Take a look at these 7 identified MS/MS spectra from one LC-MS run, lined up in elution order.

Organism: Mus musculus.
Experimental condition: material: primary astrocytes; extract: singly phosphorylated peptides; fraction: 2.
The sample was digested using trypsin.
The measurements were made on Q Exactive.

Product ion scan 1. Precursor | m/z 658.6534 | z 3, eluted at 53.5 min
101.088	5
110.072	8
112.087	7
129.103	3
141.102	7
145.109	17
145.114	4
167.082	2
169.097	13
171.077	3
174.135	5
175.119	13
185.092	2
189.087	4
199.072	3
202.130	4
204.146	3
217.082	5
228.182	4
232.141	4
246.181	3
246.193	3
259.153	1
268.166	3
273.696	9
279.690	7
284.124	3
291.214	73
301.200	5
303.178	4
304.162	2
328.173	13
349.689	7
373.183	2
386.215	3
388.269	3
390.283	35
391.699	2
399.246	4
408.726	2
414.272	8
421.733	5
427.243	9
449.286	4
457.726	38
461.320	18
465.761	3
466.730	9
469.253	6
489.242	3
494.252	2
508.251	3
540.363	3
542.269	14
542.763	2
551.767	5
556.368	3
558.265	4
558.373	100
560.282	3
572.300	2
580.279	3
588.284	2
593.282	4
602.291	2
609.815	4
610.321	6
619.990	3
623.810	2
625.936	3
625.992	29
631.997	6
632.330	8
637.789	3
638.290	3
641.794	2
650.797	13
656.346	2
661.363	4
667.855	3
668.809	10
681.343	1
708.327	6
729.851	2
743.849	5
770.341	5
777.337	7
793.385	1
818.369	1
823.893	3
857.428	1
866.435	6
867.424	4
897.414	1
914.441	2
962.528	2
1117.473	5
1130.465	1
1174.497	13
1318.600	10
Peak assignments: {"immonium R-NH3": 112.09, "internal-PA-CO": 141.10, "tag ion": 145.11, "internal-PA": 169.10, "internal-TS-H2O": 171.08, "a1": 174.14, "internal-TS": 189.09, "internal-TD-H2O": 199.07, "b1": 202.13, "internal-TD": 217.08, "b2": 259.15, "internal-PAV": 268.17, "y4 2+": 279.69, "internal-DPA": 284.12, "y1": 291.21, "b3-H3PO4": 328.17, "b6-H3PO4 2+": 349.69, "internal-DRT": 373.18, "y2": 390.28, "b4-H3PO4": 427.24, "b8-H3PO4 2+": 457.73, "y3": 461.32, "b9-H3PO4 2+": 508.25, "y4-H2O": 540.36, "b5-H3PO4": 542.27, "b10-H3PO4 2+": 551.77, "y4": 558.37, "b11-H3PO4 2+": 602.29, "p-H3PO4 3+": 625.99, "y11 2+": 667.86, "b13-H3PO4 2+": 708.33, "b14-H3PO4 2+": 743.85, "b15-H3PO4 2+": 793.39, "b8-H3PO4": 914.44, "y8": 962.53, "b12-H3PO4": 1318.60}
Possible identities:
1) [+144.1021]-GGS[+79.9663]VDRTDTSTDPAVK[+144.1021]	near certain
Mods: an iTRAQ 4-plex tag on the N-terminus, phosphorylation on S3 and an iTRAQ 4-plex tag on K16; Chemical formula: C72[13C]6H133N22[15N]2O33P; Theoretical neutral mass: 1972.9346 Da; Precursor error: +1.9 ppm; Matched intensity: 63%; Species: Mus musculus; Neutral mass: 1972.938 Da

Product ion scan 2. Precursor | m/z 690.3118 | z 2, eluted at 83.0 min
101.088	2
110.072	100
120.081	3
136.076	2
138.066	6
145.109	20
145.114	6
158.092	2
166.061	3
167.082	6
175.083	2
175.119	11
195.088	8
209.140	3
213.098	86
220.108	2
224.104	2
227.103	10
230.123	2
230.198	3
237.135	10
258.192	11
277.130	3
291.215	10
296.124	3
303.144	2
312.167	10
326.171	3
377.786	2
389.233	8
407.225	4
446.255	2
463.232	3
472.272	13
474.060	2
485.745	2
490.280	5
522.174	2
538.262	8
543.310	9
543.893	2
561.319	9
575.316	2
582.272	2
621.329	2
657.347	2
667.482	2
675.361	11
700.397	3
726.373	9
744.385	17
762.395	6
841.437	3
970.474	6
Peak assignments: {"immonium H": 110.07, "tag ion": 145.11, "y2-H2O": 195.09, "internal-VH-CO": 209.14, "y2": 213.10, "internal-PE": 227.10, "a1": 230.20, "internal-VH": 237.14, "b1": 258.19, "y3": 312.17, "internal-PEV": 326.17, "b2": 389.23, "internal-PEVH": 463.23, "b3-H2O": 472.27, "b3": 490.28, "y5": 538.26, "b4-H2O": 543.31, "b4": 561.32, "b5-H2O": 657.35, "b5": 675.36, "b6-H3PO4": 744.39, "b7-H3PO4": 841.44, "b8-H3PO4": 970.47}
Possible identities:
1) [+144.1021]-LMTANS[+79.9663]PEVHG	near certain
Mods: an iTRAQ 4-plex tag on the N-terminus and phosphorylation on S6; Chemical formula: C52[13C]3H91N15[15N]O21PS; Theoretical neutral mass: 1378.6074 Da; Precursor error: +1.2 ppm; Matched intensity: 76%; Species: Mus musculus; Neutral mass: 1378.609 Da

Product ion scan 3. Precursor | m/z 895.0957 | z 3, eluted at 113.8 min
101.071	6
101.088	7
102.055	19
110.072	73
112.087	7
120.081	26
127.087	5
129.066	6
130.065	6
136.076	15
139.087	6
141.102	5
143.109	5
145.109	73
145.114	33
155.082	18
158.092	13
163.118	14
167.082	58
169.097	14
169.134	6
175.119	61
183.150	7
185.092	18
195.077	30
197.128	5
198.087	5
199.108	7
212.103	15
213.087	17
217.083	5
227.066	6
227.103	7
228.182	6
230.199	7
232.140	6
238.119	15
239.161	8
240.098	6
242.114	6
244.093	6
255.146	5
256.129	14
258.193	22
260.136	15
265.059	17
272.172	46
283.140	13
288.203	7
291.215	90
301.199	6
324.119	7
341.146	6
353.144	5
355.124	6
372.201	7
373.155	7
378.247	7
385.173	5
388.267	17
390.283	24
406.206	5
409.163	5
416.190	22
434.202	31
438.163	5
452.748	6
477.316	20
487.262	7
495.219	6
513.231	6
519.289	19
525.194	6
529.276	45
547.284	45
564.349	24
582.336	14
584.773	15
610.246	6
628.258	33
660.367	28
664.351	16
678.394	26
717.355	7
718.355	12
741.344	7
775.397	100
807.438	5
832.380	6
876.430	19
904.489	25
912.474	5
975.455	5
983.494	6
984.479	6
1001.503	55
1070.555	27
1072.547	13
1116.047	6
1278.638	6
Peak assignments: {"immonium Q": 101.07, "immonium E": 102.06, "tag ion": 145.11, "a1": 232.14, "internal-PGT-H2O": 238.12, "y3 2+": 239.16, "internal-PGT": 256.13, "b1": 260.14, "y1": 291.22, "internal-PEN": 341.15, "internal-PGTE": 385.17, "y2": 390.28, "a3": 406.21, "b3-H2O": 416.19, "b3": 434.20, "y7 2+": 452.75, "y3": 477.32, "y8-H3PO4 2+": 487.26, "internal-PGTEQ": 513.23, "a4": 519.29, "b4-H2O": 529.28, "b4": 547.28, "y4": 564.35, "y9 2+": 584.77, "internal-PGTEQD": 628.26, "b5": 660.37, "y5": 678.39, "b6": 775.40, "y6": 807.44, "y7": 904.49, "y9-H3PO4": 1070.56}
Possible identities:
1) [+144.1021]-DSSIIDPGTEQDLPS[+79.9663]PENSSVK[+144.1021]	near certain
Mods: an iTRAQ 4-plex tag on the N-terminus, phosphorylation on S15 and an iTRAQ 4-plex tag on K22; Chemical formula: C104[13C]6H180N27[15N]2O46P; Theoretical neutral mass: 2682.2517 Da; Precursor error: +5.1 ppm; Matched intensity: 46%; Species: Mus musculus; Neutral mass: 2682.265 Da

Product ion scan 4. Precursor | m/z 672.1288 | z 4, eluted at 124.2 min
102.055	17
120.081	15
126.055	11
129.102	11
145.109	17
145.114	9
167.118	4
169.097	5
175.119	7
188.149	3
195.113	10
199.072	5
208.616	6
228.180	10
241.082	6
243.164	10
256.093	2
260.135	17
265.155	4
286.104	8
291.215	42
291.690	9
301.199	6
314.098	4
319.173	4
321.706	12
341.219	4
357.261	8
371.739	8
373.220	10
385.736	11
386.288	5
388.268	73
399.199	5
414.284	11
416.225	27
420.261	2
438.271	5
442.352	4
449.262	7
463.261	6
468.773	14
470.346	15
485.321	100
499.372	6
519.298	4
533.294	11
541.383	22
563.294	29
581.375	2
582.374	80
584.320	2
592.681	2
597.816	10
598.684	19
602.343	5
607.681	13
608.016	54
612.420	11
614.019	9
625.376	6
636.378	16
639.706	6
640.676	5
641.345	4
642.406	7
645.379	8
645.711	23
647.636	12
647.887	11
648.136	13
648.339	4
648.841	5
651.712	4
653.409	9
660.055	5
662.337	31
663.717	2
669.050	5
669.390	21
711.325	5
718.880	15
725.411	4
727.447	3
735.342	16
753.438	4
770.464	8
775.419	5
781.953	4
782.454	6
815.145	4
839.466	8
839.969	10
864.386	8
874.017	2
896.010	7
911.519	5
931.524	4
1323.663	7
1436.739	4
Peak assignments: {"immonium E": 102.06, "tag ion": 145.11, "internal-PP-CO": 167.12, "internal-AP": 169.10, "internal-PP": 195.11, "y3 2+": 243.16, "b1": 260.14, "y1": 291.22, "y4 2+": 291.69, "b4 2+": 321.71, "b2": 373.22, "b5 2+": 385.74, "internal-IK[+144.1021]": 386.29, "y2": 388.27, "b7-H3PO4 2+": 468.77, "y3": 485.32, "internal-IIK[+144.1021]": 499.37, "b8-H3PO4 2+": 533.29, "y4": 582.37, "b9-H3PO4 2+": 597.82, "b4-NH3": 625.38, "y5-NH3": 636.38, "b13 3+": 640.68, "b4": 642.41, "p-H3PO4 4+": 647.64, "p-H3PO4 4+ iso1": 647.89, "p-H3PO4 4+ iso2": 648.14, "y5": 653.41, "b10-H3PO4 2+": 662.34, "b10 2+": 711.33, "b11-H3PO4 2+": 718.88, "b5-NH3": 753.44, "b5": 770.46, "b12-H3PO4 2+": 775.42, "b13-H3PO4 2+": 911.52, "b10-H3PO4": 1323.66, "b11-H3PO4": 1436.74}
Possible identities:
1) [+144.1021]-DIIRQPS[+79.9663]EEEIIK[+144.1021]LAPPPK[+144.1021]	near certain
Mods: an iTRAQ 4-plex tag on the N-terminus, phosphorylation on S7, an iTRAQ 4-plex tag on K13 and an iTRAQ 4-plex tag on K19; Chemical formula: C110[13C]9H202N28[15N]3O36P; Theoretical neutral mass: 2684.4879 Da; Precursor error: -0.7 ppm; Matched intensity: 53%; Species: Mus musculus; Neutral mass: 2684.486 Da

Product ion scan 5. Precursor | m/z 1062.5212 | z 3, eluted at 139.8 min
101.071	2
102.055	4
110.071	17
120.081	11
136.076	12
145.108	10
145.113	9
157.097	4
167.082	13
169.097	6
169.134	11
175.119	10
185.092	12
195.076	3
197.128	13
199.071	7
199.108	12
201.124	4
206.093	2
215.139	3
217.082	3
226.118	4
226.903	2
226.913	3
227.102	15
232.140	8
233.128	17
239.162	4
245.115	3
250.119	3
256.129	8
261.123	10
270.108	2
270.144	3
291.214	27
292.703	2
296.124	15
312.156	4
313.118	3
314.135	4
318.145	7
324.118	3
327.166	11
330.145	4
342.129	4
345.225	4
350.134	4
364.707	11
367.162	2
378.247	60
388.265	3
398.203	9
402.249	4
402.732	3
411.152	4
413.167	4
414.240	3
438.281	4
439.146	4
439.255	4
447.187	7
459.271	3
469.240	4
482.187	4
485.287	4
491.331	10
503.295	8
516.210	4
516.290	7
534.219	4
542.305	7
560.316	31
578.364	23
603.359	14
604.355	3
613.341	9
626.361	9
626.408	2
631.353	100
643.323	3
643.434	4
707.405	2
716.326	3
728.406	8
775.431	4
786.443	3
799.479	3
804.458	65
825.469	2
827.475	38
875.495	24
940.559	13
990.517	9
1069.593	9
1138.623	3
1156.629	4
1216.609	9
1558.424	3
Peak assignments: {"immonium E": 102.06, "immonium Y": 136.08, "tag ion": 145.11, "internal-SP-CO": 157.10, "internal-SP-H2O": 167.08, "internal-AP": 169.10, "internal-PV-CO": 169.13, "internal-SP": 185.09, "internal-PV": 197.13, "internal-ES-H2O": 199.07, "internal-PE-CO": 199.11, "internal-SI": 201.12, "internal-ES": 217.08, "internal-GAP": 226.12, "internal-PE": 227.10, "b1": 232.14, "internal-PY-CO": 233.13, "internal-PY": 261.12, "y1": 291.21, "internal-ESP-H2O": 296.12, "internal-ESP": 314.14, "internal-PYG": 318.15, "internal-PED-H2O": 324.12, "internal-TGAP": 327.17, "internal-PED": 342.13, "b2": 345.23, "internal-YGE": 350.13, "y2": 378.25, "b3": 402.25, "y6 2+": 402.73, "internal-PEDA": 413.17, "internal-PVIE": 439.26, "internal-PYGE": 447.19, "b4-H2O": 485.29, "y3": 491.33, "b4": 503.30, "internal-PYGES": 534.22, "b5-H2O": 542.31, "b5": 560.32, "y4": 578.36, "a6": 603.36, "b6-H2O": 613.34, "b6": 631.35, "y11-H3PO4 2+": 643.32, "y5": 707.41, "b7": 728.41, "y6-H2O": 786.44, "a8": 799.48, "y6": 804.46, "b8": 827.48, "y7": 875.50, "b9": 940.56, "y8": 990.52, "b10": 1069.59, "b11-H2O": 1138.62, "b11": 1156.63, "y10": 1216.61}
Possible identities:
1) [+144.1021]-SLGTGAPVIESPYGESIS[+79.9663]PEDAPESISK[+144.1021]	very likely
Mods: an iTRAQ 4-plex tag on the N-terminus, phosphorylation on S18 and an iTRAQ 4-plex tag on K28; Chemical formula: C130[13C]6H218N31[15N]2O52P; Theoretical neutral mass: 3184.5308 Da; Precursor error: +3.4 ppm; Matched intensity: 79%; Species: Mus musculus; Neutral mass: 3184.542 Da

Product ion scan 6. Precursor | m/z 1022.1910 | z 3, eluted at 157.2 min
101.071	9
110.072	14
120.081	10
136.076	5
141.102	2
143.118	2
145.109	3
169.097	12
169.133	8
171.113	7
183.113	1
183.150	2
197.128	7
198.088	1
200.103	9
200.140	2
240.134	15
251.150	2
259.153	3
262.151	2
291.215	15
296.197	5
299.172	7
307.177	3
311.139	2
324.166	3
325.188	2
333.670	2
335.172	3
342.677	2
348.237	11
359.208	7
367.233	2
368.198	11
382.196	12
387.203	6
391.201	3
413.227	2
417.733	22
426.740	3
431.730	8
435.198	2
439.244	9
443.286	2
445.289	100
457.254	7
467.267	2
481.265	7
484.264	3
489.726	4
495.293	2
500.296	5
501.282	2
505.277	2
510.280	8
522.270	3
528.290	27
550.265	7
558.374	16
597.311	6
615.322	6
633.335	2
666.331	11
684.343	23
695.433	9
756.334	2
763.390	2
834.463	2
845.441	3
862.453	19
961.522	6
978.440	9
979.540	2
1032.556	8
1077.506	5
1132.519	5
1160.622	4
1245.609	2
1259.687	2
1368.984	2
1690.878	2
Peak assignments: {"immonium Q": 101.07, "immonium H": 110.07, "immonium F": 120.08, "immonium Y": 136.08, "internal-PA-CO": 141.10, "internal-VA-CO": 143.12, "tag ion": 145.11, "internal-PA": 169.10, "internal-PV-CO": 169.13, "internal-VA": 171.11, "internal-PV": 197.13, "internal-AQ": 200.10, "internal-PAA": 240.13, "internal-HL": 251.15, "b2": 259.15, "y1": 291.22, "internal-PVV": 296.20, "internal-VAQ": 299.17, "internal-FY": 311.14, "internal-SVH": 324.17, "internal-QVP": 325.19, "y2": 348.24, "internal-PVVA": 367.23, "internal-PAAF": 387.20, "b4-H2O": 439.24, "y3": 445.29, "b4": 457.25, "internal-PVVAQ": 495.29, "a5": 500.30, "b5-H2O": 510.28, "b5": 528.29, "internal-PAAFY": 550.27, "y4": 558.37, "b6-H2O": 597.31, "b6": 615.32, "b7-H3PO4": 684.34, "y5": 695.43, "y14 2+": 845.44, "b9": 978.44, "b10-H3PO4": 979.54, "b10": 1077.51}
Possible identities:
1) [+144.1021]-GGPTASS[+79.9663]PVVAQVPAAFYMQSVHLPGK[+144.1021]	near certain
Mods: an iTRAQ 4-plex tag on the N-terminus, phosphorylation on S7 and an iTRAQ 4-plex tag on K27; Chemical formula: C130[13C]6H215N34[15N]2O40PS; Theoretical neutral mass: 3063.5497 Da; Precursor error: +0.5 ppm; Matched intensity: 69%; Species: Mus musculus; Neutral mass: 3063.551 Da

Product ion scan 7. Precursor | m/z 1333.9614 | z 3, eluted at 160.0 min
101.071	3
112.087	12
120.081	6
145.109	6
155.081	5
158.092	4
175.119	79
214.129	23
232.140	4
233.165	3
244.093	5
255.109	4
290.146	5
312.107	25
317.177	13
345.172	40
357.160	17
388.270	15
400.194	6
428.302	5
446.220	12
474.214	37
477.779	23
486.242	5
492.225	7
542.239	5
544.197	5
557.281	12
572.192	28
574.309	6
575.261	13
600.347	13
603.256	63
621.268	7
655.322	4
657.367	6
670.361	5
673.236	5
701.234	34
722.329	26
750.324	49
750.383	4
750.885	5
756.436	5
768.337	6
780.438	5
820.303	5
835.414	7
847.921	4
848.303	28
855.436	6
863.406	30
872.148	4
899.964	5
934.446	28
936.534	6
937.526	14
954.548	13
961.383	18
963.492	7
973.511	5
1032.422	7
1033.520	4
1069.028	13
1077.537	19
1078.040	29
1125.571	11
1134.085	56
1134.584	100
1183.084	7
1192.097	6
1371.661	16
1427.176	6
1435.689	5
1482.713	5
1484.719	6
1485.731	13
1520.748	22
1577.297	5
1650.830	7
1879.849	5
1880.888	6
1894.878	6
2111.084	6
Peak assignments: {"immonium Q": 101.07, "immonium R-NH3": 112.09, "immonium F": 120.08, "tag ion": 145.11, "internal-GP": 155.08, "y1-NH3": 158.09, "y1": 175.12, "internal-GR": 214.13, "internal-QD": 244.09, "y2": 290.15, "b1": 312.11, "b2-H3PO4": 345.17, "internal-PMQ": 357.16, "internal-AGRD": 400.19, "b3-H3PO4": 474.21, "y9 2+": 477.78, "y4-NH3": 486.24, "internal-PMQAN": 542.24, "a3": 544.20, "y5-NH3": 557.28, "b3": 572.19, "y5": 574.31, "b4-H3PO4": 603.26, "internal-PMQANL": 655.32, "y6-NH3": 670.36, "a4": 673.24, "b4": 701.23, "b5-H3PO4": 750.32, "y14 2+": 750.38, "y14 2+ iso1": 750.89, "a5": 820.30, "b5": 848.30, "y16-NH3 2+": 855.44, "b6-H3PO4": 863.41, "b7-H3PO4": 934.45, "y9-H2O": 936.53, "y9-NH3": 937.53, "y9": 954.55, "b6": 961.38, "y18 2+": 963.49, "b7": 1032.42, "b8-H3PO4": 1033.52, "y20-NH3 2+": 1069.03, "y20 2+": 1077.54, "y20 2+ iso1": 1078.04, "y21-NH3 2+": 1125.57, "y21 2+": 1134.09, "y21 2+ iso1": 1134.58, "y22-NH3 2+": 1183.08, "y28 2+": 1484.72}
Possible identities:
1) [+144.1021]-S[+79.9663]MEEFLAVQGSSQDLPMQANLSQSNEGPLLAGRDR	very likely
Mods: an iTRAQ 4-plex tag on the N-terminus and phosphorylation on S1; Chemical formula: C161[13C]3H268N48[15N]O61PS2; Theoretical neutral mass: 3998.8625 Da; Precursor error: -0.0 ppm; Matched intensity: 77%; Neutral mass: 3998.862 Da